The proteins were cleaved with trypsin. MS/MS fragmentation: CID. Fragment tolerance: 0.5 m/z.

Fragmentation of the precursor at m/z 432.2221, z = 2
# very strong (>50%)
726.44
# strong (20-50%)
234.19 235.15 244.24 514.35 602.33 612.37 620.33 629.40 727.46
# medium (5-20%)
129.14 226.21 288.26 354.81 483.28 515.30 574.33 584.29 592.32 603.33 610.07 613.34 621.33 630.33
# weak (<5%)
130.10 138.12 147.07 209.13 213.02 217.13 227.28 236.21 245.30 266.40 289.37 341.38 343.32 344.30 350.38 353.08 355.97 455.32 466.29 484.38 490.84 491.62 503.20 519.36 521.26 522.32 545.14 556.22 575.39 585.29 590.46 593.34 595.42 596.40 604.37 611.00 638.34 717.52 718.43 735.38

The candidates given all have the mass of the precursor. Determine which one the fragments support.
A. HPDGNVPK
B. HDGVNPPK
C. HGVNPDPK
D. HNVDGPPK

Answer: A

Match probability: 99%
What each peak is: y1-H2O at 129.14 | y1 at 147.07 | b2-H2O at 217.13 | y2-H2O at 226.21 | b2 at 235.15 | y2 at 244.24 | y3 at 343.32 | y7-H2O++ at 354.81 | b5-H2O at 503.20 | y5 at 514.35 | y5 isotope at 515.30 | b5 at 521.26 | a6 at 592.32 | b6-H2O at 602.33 | y6-NH3 at 612.37 | y6-NH3 isotope at 613.34 | b6 at 620.33 | b6 isotope at 621.33 | y6 at 629.40 | y6 isotope at 630.33 | b7 at 717.52 | b7 isotope at 718.43 | y7 at 726.44 | y7 isotope at 727.46